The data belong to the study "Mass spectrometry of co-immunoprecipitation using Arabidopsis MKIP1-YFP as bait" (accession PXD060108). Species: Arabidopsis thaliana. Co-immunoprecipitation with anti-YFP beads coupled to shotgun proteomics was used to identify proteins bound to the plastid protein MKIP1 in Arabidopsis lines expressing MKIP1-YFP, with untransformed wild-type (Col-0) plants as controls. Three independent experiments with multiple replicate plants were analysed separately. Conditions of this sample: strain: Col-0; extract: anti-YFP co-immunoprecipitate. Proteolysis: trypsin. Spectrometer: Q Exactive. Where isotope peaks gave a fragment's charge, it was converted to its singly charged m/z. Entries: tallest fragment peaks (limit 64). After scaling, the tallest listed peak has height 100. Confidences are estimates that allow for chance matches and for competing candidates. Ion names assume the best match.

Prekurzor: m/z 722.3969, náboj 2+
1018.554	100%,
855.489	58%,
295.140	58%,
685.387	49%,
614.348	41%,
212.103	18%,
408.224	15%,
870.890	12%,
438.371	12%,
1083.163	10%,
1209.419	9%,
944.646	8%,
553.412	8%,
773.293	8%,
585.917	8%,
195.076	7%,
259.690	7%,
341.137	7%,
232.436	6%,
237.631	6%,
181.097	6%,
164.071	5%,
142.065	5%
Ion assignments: y(6) at 614.348, y(7) +A at 685.387, y(9) +GL at 855.489, y(10) +Y at 1018.554, b(2) +NP at 212.103, b(2)-NH3 at 195.076, b(3)-H2O at 295.140, b(4)-H2O at 408.224
Rank 1: NPTLYGLAPDALAK
ID confidence: 0.90
Modified residues: none
Formula: C66H106N16O20
Monoisotopic mass: 1442.7769 Da
Mass error: +1.6 ppm
Explained intensity: 74%
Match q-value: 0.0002
Neutral mass: 1442.779 Da
Order not shown by the fragments: N1-P2, T3-L4, G6-L7, P9-K14